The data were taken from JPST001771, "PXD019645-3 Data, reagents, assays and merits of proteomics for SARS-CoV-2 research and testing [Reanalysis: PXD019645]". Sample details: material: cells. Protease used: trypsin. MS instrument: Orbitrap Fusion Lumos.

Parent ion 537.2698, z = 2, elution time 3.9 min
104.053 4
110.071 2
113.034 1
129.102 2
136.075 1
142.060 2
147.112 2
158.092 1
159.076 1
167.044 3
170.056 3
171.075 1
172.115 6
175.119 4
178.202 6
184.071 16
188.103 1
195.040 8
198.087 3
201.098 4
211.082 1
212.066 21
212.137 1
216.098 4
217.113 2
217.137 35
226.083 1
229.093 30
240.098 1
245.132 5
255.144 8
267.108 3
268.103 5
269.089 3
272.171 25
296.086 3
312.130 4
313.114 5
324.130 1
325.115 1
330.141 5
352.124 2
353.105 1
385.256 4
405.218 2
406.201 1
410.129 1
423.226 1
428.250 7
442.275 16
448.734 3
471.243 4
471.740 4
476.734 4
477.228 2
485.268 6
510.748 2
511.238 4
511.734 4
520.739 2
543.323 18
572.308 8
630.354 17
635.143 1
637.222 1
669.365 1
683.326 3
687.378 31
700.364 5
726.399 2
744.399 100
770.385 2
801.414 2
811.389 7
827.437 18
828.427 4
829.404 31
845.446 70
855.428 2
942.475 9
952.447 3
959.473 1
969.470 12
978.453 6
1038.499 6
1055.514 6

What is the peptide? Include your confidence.
NNTGGSTGLPR
Confidence in the match: 99%

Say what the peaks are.
158.092 y1-NH3 | 159.076 int TG | 175.119 y1 | 188.103 int NT-CO | 198.087 int NT-H2O | 201.098 a2 | 211.082 b2-H2O | 212.066 b2-NH3 | 216.098 int NT | 229.093 b2 | 255.144 y2-NH3 | 272.171 y2 | 312.130 b3-H2O | 313.114 b3-NH3 | 330.141 b3 | 385.256 y3 | 423.226 y9++ | 442.275 y4 | 471.243 y10-H2O++ | 543.323 y5 | 630.354 y6 | 669.365 y7-H2O | 687.378 y7 | 744.399 y8 | 827.437 y9-H2O | 828.427 y9-NH3 | 845.446 y9

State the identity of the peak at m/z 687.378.
mz=687.378; ion=y7; description=the last 7 residues (GSTGLPR), charge 1+

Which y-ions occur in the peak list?
y1, y2, y3, y4, y5, y6, y7, y8 and y9.

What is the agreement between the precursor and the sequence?
The m/z calculates to 537.2703, so the error is -1.0 ppm.

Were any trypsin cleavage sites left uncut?
Missed cleavages: none.